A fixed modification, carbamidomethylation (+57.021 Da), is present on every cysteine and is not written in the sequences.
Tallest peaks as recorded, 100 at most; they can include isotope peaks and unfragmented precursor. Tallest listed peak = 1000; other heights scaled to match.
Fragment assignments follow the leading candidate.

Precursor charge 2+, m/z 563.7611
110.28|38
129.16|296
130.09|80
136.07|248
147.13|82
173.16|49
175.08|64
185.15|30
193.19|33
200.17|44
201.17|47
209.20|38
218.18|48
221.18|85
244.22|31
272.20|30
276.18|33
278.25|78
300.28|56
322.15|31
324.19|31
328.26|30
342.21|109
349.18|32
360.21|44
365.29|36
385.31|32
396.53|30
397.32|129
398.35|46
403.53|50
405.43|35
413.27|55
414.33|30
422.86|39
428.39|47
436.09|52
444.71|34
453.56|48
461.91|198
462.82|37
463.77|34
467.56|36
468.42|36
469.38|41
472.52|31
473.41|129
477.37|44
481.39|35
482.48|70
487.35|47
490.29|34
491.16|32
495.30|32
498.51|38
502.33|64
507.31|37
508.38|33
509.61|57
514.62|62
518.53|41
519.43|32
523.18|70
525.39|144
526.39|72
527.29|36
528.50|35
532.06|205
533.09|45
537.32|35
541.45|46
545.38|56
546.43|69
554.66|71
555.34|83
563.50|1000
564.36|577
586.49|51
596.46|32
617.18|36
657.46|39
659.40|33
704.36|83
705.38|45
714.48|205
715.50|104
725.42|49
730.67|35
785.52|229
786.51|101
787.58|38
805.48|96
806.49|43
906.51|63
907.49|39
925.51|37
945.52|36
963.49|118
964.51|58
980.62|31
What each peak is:
- 147.13: y1 +K
- 218.18: y2 +A
- 365.29: y3 +F
- 502.33: y4 +H
- 704.36: y6 +SD
- 805.48: y7 +T
- 906.51: y8 +T
- 963.49: y9 +G
- 221.18: b2 +YG
- 322.15: b3 +T
- 129.16: y1-H2O
- 200.17: y2-H2O
- 201.17: y2-NH3
- 945.52: y9-H2O
- 193.19: a2
- 705.38: y6 M+1
- 806.49: y7 M+1
- 907.49: y8 M+1
- 964.51: y9 M+1
Plausible peptides: {"YGTTSDHFAK": "high, 99%"}
Modifications: none | Formula: C50H71N13O17 | Calculated mass: 1125.5091 Da | Backbone bonds with an ion: 8 of 9 | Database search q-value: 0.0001 | From protein: Sterol carrier protein 2 (A0A913X1P3) | Taxon: Exaiptasia diaphana | Measured neutral mass: 1125.508 Da

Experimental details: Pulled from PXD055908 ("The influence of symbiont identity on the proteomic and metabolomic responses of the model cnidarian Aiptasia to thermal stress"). Taxon: Exaiptasia diaphana. Experimental condition: material: host tissue fraction (symbionts removed). The digest was prepared with trypsin. The spectra come from Orbitrap Fusion Lumos, and fragmentation was by HCD. Fragments were measured at unit resolution, so match them within 0.5 m/z.